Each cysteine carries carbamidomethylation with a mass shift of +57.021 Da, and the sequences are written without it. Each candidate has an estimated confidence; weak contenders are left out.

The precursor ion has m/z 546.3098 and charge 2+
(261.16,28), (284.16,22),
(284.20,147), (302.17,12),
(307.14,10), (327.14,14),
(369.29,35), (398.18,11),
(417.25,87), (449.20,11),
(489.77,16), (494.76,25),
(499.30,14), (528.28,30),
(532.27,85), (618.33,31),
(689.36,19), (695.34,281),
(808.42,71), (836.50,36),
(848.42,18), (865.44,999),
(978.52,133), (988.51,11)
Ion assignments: 417.25 y3 +LER; 532.27 y4 +D; 695.34 y5 +Y; 808.42 y6 +L; 865.44 y7 +G; 978.52 y8 +L; 489.77 y8++; 284.20 b3 +LLG; 848.42 y7-NH3; 449.20 int. GLYD
Best match: LLGLYDLER
Assignment confidence: 99%
Other possibilities: -
Modified residues: none; Elemental formula: C50H82N12O15; Theoretical neutral mass: 1090.6023 Da; From protein: Sigma-54 dependent transcriptional regulator, Fis family (MXAN_4020, Q1D574); Location: 143-151

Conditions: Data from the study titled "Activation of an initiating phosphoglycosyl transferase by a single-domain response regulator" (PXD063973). The sample analysed here came from Myxococcus xanthus DK 1622. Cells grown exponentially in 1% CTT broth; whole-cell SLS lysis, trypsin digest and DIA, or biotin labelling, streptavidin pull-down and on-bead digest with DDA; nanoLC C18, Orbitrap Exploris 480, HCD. The sample: strain: DK1622 background; material: cells. The peptides result from digestion with trypsin. Fragmentation by HCD; spectra measured on Orbitrap Exploris 480.